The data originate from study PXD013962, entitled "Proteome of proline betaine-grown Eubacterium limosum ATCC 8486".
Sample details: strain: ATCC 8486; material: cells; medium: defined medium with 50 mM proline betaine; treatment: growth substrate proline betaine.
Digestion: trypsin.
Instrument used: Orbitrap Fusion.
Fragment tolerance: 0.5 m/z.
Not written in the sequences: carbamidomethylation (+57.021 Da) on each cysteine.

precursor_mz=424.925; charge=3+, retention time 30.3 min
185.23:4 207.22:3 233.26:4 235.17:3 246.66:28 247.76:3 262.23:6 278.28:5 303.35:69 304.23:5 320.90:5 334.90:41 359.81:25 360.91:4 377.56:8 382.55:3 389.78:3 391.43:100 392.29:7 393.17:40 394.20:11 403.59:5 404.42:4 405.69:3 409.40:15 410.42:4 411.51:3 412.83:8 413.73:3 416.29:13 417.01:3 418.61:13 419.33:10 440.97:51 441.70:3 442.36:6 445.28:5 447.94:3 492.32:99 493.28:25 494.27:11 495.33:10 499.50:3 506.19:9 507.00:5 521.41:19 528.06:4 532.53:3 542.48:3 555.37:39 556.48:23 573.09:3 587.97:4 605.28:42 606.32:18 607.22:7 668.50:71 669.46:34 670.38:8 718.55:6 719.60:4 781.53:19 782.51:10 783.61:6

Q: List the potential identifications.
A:
* KLEALLIVMDK, 99%

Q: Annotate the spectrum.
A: [(246.66, "y4^2+"), (262.23, "y2"), (278.28, "b5^2+"), (303.35, "y5^2+"), (334.90, "b6^2+"), (359.81, "y6^2+"), (391.43, "b7^2+"), (393.17, "y3"), (394.20, "y3 iso1"), (416.29, "y7^2+"), (419.33, "prec-H2O^3+"), (440.97, "b8^2+"), (442.36, "b4"), (492.32, "y4"), (493.28, "y4 iso1"), (506.19, "b9^2+"), (555.37, "b5"), (605.28, "y5"), (606.32, "y5 iso1"), (668.50, "b6"), (669.46, "b6 iso1"), (718.55, "y6"), (781.53, "b7"), (782.51, "b7 iso1")]

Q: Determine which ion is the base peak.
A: m/z 391.43: b7^2+, the first 7 residues (KLEALLI), charge 2+.

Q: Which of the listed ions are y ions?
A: y2, y3, y4, y5, y6 and y7.